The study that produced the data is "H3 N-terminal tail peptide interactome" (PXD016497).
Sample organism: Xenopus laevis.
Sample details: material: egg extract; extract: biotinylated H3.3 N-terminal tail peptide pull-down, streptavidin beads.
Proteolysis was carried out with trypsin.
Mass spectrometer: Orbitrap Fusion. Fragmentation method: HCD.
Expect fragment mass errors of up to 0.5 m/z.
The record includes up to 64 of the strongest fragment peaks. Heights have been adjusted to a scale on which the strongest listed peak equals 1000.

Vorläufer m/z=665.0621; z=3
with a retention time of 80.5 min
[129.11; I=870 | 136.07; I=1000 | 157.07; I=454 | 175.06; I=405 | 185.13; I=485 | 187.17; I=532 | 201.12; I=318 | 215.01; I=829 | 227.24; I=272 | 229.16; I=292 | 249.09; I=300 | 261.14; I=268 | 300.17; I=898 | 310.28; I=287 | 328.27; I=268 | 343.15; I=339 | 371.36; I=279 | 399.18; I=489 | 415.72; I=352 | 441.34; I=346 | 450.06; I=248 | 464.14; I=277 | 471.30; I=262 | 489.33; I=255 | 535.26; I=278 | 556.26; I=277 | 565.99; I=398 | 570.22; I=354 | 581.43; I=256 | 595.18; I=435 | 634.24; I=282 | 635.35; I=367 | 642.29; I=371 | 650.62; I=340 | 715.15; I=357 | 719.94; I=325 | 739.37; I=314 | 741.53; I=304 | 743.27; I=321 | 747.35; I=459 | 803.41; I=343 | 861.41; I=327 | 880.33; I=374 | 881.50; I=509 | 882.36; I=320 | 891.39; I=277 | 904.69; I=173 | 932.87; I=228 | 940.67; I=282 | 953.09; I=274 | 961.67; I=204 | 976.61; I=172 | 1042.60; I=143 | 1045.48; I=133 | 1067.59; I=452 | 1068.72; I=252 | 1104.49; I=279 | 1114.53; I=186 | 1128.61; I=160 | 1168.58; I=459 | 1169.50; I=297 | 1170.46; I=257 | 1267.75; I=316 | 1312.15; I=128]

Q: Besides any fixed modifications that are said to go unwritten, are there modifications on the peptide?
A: No.

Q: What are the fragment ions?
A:
ion	m/z
y1 +R	175.06
y3 +PA	343.15
y4 +K	471.30
y5 +V	570.22
y8 +PLT	881.50
y8(2+)	441.34
y10 +GE	1067.59
y11 +T	1168.58
y12 +V	1267.75
y12(2+)	634.24
y14(2+) +TI	741.53
y18(2+)	961.67
b2 +AI	185.13
b3 +D	300.17
b4 +V	399.18
b9(2+)	464.14
y2-NH3	229.16
a2 or y1-H2O	157.07
y8 13C	882.36
y10 13C	1068.72
y11 13C	1169.50

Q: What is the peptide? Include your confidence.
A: AIDVITIVTGEPLTVKPAR - 0.99

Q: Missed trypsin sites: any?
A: No missed cleavages.

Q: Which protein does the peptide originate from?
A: TRAF3-interacting protein 1 (traf3ip1.L, A0A1L8EWR0), residues 76 to 94.

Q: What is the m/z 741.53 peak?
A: The peak at m/z 741.53 belongs to y14(2+), i.e. the last 14 residues (TIVTGEPLTVKPAR), charge 2+.